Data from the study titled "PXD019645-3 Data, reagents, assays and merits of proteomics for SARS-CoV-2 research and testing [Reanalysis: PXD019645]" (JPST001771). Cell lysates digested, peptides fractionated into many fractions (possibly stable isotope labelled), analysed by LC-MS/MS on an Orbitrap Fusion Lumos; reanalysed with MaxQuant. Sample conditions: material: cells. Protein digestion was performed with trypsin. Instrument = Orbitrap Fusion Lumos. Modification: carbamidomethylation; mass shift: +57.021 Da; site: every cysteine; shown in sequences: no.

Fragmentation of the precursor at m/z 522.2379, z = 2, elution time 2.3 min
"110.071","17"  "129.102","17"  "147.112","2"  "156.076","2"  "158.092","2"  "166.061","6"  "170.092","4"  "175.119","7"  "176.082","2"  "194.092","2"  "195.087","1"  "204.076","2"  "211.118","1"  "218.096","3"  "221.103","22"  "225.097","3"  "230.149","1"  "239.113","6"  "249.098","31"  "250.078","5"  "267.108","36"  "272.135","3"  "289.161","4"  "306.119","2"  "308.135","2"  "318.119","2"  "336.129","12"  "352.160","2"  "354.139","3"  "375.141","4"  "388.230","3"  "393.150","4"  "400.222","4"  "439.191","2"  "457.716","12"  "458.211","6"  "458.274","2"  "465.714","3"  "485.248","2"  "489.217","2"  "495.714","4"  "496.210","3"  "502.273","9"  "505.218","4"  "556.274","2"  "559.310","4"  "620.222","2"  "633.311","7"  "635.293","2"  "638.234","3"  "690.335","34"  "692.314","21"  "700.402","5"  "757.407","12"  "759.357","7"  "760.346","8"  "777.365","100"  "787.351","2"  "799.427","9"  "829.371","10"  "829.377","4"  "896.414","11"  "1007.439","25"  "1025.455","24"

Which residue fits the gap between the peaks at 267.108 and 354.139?
With a residue mass of 87.032, serine (S) matches the gap of 87.031.

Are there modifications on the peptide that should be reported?
Nope.

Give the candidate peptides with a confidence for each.
EHSGMNVNR
Assignment confidence: 99%

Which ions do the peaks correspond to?
175.119 y1 +R
289.161 y2 +N
388.230 y3 +V
502.273 y4 +N
633.311 y5 +M
690.335 y6 +G
777.365 y7 +S
457.716 y8^2+ +H
267.108 b2 +EH
354.139 b3 +S
158.092 y1-NH3
272.135 y2-NH3
485.248 y4-NH3
759.357 y7-H2O
760.346 y7-NH3
896.414 y8-H2O
249.098 b2-H2O
336.129 b3-H2O
393.150 b4-H2O
638.234 b6-H2O
239.113 a2
225.097 internal-HS
110.071 Imm-H

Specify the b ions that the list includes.
b2 and b3.

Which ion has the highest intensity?
m/z 777.365 is y7: the last 7 residues (SGMNVNR), charge 1+.

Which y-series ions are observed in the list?
y1, y2, y3, y4, y5, y6, y7 and y8.